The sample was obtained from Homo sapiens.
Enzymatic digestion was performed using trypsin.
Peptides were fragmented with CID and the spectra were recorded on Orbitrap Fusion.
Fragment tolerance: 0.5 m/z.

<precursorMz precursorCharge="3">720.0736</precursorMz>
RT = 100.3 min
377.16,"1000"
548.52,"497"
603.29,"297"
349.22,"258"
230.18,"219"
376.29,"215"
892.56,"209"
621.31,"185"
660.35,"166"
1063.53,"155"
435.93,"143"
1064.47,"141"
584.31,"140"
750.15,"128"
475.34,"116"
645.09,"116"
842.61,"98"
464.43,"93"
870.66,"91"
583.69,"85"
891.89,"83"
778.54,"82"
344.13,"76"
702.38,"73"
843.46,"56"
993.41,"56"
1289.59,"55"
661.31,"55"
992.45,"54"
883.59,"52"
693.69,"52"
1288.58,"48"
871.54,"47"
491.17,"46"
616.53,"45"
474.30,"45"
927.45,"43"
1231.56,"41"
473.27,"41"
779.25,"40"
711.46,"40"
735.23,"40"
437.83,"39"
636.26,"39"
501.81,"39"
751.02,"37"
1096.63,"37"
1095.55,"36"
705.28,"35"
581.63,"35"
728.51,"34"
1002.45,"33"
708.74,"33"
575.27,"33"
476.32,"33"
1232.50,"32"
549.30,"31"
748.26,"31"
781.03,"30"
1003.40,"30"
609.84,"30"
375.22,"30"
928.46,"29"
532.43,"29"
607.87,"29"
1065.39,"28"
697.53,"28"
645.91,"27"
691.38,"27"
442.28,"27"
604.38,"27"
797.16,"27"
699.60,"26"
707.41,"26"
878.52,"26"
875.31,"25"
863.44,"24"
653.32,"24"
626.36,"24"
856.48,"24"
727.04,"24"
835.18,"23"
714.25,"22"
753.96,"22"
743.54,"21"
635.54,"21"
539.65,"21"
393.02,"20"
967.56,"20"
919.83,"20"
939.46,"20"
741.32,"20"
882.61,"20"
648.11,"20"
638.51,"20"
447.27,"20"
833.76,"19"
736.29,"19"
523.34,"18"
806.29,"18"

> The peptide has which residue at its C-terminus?
K = lysine.

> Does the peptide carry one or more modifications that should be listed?
Yes: a TMT 6/10/11-plex tag on K19.

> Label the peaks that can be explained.
y1 +K[+229.1629] (376.29), y2 +V (475.34), y3 +Q (603.29), y4 +G (660.35), y6 +PL (870.66), y6++ (435.93), y7 +G (927.45), y7++ (464.43), y9 +PA (1095.55), y9++ (548.52), y10++ +A (584.31), b6 (653.32), b8 +PL (863.44), b9 +E (992.45), b10 +A (1063.53), b12 +PA (1231.56), b13 +G (1288.58), b13++ (645.09), b15++ +PL (750.15), b16++ +G (778.54), b17++ +Q (842.61), b18++ +V (891.89), y2 isotope (476.32), y3 isotope (604.38), y4 isotope (661.31), y6 isotope (871.54), y7 isotope (928.46), b12 isotope (1232.50)

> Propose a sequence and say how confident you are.
LTHVDSPLEAPAGPLGQVK[+229.1629]
Probability: 99%